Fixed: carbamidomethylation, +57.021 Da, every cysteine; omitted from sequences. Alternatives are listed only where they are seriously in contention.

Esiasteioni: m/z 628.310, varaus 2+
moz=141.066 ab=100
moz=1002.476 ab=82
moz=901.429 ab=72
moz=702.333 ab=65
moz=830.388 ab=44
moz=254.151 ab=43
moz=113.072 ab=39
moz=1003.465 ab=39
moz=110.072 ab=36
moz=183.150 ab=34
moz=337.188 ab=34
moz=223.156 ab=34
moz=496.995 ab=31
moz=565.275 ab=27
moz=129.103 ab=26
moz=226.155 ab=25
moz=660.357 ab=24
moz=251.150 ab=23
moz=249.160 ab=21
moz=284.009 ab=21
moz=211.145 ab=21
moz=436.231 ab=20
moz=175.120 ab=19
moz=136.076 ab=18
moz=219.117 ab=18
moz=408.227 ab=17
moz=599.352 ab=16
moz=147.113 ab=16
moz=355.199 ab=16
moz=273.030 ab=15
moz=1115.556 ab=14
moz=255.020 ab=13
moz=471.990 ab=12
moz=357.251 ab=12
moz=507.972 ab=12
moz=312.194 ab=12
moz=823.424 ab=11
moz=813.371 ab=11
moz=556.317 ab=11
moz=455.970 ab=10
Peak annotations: 141.066 b_1+, 1002.476 y_8+, 901.429 y_7+, 702.333 y_5+, 830.388 y_6+, 254.151 b_2+, 113.072 a_1+, 110.072 immonium H, 337.188 b_3-H2O+, 565.275 y_4+, 226.155 a_2+, 436.231 y_3+, 175.120 y_1+, 408.227 b_4-H2O+, 355.199 b_3+, 1115.556 y_9+, 813.371 y_6-NH3+
Proposed peptides: {"(+43.01)-PLTAQHENFR": "90%"}
Intensity explained: 60%
Backbone bonds with an ion: 8 of 9
Order taken from the database: N8-F9

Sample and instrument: Sample organism: Homo sapiens. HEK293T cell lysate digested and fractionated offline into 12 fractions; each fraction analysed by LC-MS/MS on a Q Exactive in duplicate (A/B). Sample conditions: strain: HEK293T; material: cells; method: Q Exactive, data-dependent MS/MS. How were the ions fragmented? By HCD.